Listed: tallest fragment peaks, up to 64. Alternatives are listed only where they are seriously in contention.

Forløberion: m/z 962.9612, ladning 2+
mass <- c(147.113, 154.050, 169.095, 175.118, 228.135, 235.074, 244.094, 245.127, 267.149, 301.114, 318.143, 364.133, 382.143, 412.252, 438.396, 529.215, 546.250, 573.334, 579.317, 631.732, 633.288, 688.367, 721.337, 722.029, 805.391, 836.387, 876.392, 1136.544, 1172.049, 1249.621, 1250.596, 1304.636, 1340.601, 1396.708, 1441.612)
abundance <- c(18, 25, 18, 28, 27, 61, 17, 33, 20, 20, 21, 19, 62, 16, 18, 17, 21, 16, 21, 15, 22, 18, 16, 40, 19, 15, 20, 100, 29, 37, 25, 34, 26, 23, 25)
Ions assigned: y1 = 147.113 | b2 = 235.074 | internal-QGD = 301.114 | b3-64 = 318.143 | b3-18 = 364.133 | b3 = 382.143 | b4 = 529.215 | y5 = 579.317 | y10 = 1136.544 | y11 = 1249.621 | y12 = 1396.708
Candidate: SM[+15.9949]FFFLAQTEQGDIFK
Conf.: fairly high, 90%
Precursor mass error: +0.1 ppm; Explained intensity: 42%; Backbone bonds with an ion: 7 of 15; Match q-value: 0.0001; Protein's organism: Homo sapiens; Stretches of unproven order: S1-M2, A7-Q11, G12-F15

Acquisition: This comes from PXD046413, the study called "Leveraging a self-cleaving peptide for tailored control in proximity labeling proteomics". The analysed material came from Homo sapiens. Sample details: material: cells; extract: streptavidin pull-down of biotinylated proteins. The peptides come from proteins digested with trypsin. The mass spectrometer was Q Exactive HF. Fragment m/z values are singly charged equivalents where a charge could be assigned, and as recorded otherwise.